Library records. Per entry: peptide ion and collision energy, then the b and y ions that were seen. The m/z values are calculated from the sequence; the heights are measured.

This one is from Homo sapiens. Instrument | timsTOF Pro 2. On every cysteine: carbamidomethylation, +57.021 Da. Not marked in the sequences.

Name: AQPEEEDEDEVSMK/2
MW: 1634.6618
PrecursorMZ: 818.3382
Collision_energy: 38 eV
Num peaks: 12
365.185 100 y3
426.198 35 b4
555.241 54 b5
593.296 37 y5
684.284 77 b6
799.310 57 b7
837.366 75 y7
928.353 73 b8
952.393 42 y8
1081.435 33 y9
1210.478 45 y10
1436.573 60 y12

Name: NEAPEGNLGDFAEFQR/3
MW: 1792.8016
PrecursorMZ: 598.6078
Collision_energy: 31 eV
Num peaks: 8
450.246 96 y3
579.289 97 y4
650.326 54 y5
712.290 65 b7
797.394 77 y6
912.421 100 y7
969.442 35 y8
997.422 51 b10

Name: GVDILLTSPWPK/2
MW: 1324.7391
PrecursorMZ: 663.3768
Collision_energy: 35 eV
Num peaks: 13
272.124 21 b3
385.208 57 b4
430.245 49 y3
498.292 100 b5
527.298 41 y4
611.376 32 b6
614.330 42 y5
712.424 58 b7
715.377 87 y6
799.456 12 b8
828.461 66 y7
941.545 43 y8
1054.630 34 y9

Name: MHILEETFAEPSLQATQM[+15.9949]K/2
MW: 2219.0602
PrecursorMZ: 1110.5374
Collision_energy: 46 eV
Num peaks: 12
382.191 78 b3
495.275 79 b4
523.254 98 y4
624.317 67 b5
722.350 66 y6
753.360 100 b6
854.408 17 b7
1001.476 54 b8
1019.519 82 y9
1072.513 35 b9
1201.556 67 b10
1219.599 30 y11